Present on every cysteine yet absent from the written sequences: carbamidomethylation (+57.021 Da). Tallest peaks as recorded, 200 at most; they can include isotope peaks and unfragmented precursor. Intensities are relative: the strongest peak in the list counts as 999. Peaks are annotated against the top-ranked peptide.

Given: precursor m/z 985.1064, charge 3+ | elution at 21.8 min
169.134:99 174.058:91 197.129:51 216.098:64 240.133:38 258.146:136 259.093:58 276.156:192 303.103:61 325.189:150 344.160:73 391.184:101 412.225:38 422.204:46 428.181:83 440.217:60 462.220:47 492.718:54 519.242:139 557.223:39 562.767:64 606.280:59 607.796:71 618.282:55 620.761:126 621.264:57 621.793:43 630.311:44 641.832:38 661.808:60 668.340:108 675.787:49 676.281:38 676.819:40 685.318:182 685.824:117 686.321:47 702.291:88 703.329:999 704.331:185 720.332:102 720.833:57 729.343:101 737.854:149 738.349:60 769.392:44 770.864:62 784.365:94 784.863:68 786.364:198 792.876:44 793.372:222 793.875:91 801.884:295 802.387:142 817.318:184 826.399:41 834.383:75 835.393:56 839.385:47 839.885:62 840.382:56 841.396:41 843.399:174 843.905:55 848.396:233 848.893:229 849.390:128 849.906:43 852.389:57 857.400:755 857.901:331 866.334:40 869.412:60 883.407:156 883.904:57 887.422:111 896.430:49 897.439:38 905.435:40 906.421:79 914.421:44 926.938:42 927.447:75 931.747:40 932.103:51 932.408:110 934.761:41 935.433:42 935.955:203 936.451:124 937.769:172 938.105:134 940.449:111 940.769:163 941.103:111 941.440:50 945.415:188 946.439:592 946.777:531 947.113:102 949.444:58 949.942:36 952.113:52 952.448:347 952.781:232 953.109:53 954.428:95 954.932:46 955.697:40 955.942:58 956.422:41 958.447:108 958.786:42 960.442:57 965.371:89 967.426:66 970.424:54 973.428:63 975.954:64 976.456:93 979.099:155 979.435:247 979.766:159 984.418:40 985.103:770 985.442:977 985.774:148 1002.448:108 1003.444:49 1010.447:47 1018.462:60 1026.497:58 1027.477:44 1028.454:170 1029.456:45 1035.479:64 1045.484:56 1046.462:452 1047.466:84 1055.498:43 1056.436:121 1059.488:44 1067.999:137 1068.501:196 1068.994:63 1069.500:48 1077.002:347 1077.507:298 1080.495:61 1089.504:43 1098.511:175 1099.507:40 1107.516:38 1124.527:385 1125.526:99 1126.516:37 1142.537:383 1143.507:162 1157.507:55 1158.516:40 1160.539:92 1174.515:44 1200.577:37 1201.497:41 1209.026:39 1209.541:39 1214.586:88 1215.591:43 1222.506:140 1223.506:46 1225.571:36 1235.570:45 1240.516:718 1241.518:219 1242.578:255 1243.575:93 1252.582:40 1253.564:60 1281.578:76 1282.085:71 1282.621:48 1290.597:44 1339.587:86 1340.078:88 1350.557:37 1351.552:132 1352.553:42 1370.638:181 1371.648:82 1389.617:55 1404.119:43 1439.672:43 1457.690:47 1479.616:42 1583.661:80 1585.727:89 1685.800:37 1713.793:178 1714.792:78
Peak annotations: 169.134 internal-PV-CO | 174.058 b(1) | 197.129 internal-PV | 216.098 internal-QS | 258.146 y(2)-H2O | 259.093 internal-EE | 276.156 y(2) | 303.103 b(2) | 325.189 internal-PVQ | 344.160 internal-QSQ | 391.184 y(3) | 428.181 internal-PSGAD | 462.220 y(4) | 519.242 y(5) | 557.223 internal-PSGADE | 606.280 y(6) | 620.761 y(12)++ | 621.264 y(12)++ isotope | 621.793 b(11)++ | 668.340 internal-PVQSQQ | 675.787 y(13)-H2O++ | 676.819 b(12)-H2O++ | 685.318 y(7)-H2O | 686.321 y(7)-H2O isotope | 702.291 b(6) | 703.329 y(7) | 704.331 y(7) isotope | 720.332 b(13)-H2O++ | 720.833 b(13)-H2O++ isotope | 729.343 b(13)++ | 784.365 b(14)-H2O++ | 784.863 b(14)-H2O++ isotope | 786.364 y(8)-H3PO4 | 793.372 b(14)++ | 793.875 b(14)++ isotope | 817.318 b(7) | 841.396 y(24)+++ | 848.396 b(15)-H2O++ | 848.893 b(15)-H2O++ isotope | 849.390 b(15)-H2O++ 2nd isotope | 857.400 b(15)++ | 857.901 b(15)++ isotope | 866.334 y(8)-H2O | 887.422 y(9)-H3PO4 | 905.435 y(18)-H3PO4++ | 945.415 b(8) | 949.444 b(17)++ | 949.942 b(17)++ isotope | 952.448 p-H3PO4+++ | 952.781 p-H3PO4+++ isotope | 953.109 p-H3PO4+++ 2nd isotope | 954.428 y(18)++ | 954.932 y(18)++ isotope | 958.447 y(10)-H3PO4 | 975.954 b(18)-H2O++ | 976.456 b(18)-NH3++ | 979.099 p-H2O+++ | 979.435 p-H2O+++ isotope | 979.766 p-H2O+++ 2nd isotope | 985.103 p+++ | 985.442 p+++ isotope | 985.774 p+++ 2nd isotope | 1018.462 a(9) | 1028.454 b(9)-H2O | 1029.456 b(9)-H2O isotope | 1035.479 b(19)++ | 1045.484 y(11)-H3PO4 | 1046.462 b(9) | 1047.466 b(9) isotope | 1056.436 y(10) | 1077.002 b(20)-H3PO4++ | 1077.507 b(20)-H3PO4++ isotope | 1126.516 y(21)++ | 1142.537 y(12)-H3PO4 | 1143.507 b(10) | 1174.515 b(21)++ | 1209.026 b(22)-H2O++ | 1214.586 a(11) | 1215.591 a(11) isotope | 1222.506 y(12)-H2O | 1223.506 y(12)-H2O isotope | 1240.516 y(12) | 1241.518 y(12) isotope | 1242.578 b(11) | 1243.575 b(11) isotope | 1252.582 y(24)-H2O++ | 1290.597 b(25)-H3PO4++ | 1339.587 b(25)++ | 1340.078 b(25)++ isotope | 1350.557 y(13)-H2O | 1351.552 y(13)-NH3 | 1352.553 y(13)-NH3 isotope | 1370.638 b(12) | 1371.648 b(12) isotope | 1439.672 b(13)-H2O | 1457.690 b(13) | 1479.616 y(14)-NH3 | 1583.661 y(15) | 1585.727 b(14) | 1685.800 a(15) | 1713.793 b(15) | 1714.792 b(15) isotope
Likeliest peptide: (+42.01)-MEEGGRDKTPVQSQQPSATT(+79.97)PSGADEK [near certain]
PTMs: acetylation on the N-terminus and phosphorylation on T20 | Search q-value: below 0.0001 | From protein: 26S proteasome non-ATPase regulatory subunit 2 (Psmd2, Q8VDM4) | Measured neutral mass: 2952.297 Da

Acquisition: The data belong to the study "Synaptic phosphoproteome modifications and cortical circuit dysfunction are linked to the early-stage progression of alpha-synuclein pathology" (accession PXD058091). Taxon: Mus musculus. Sample conditions: strain: C57; material: sensorimotor cortex homogenate; treatment: alpha-synuclein preformed fibrils; time: 3 months post-injection; extract: phosphopeptide enrichment (PolyMAC). The peptides come from proteins digested with trypsin. MS2 spectra: HCD, acquired on Orbitrap Fusion Lumos.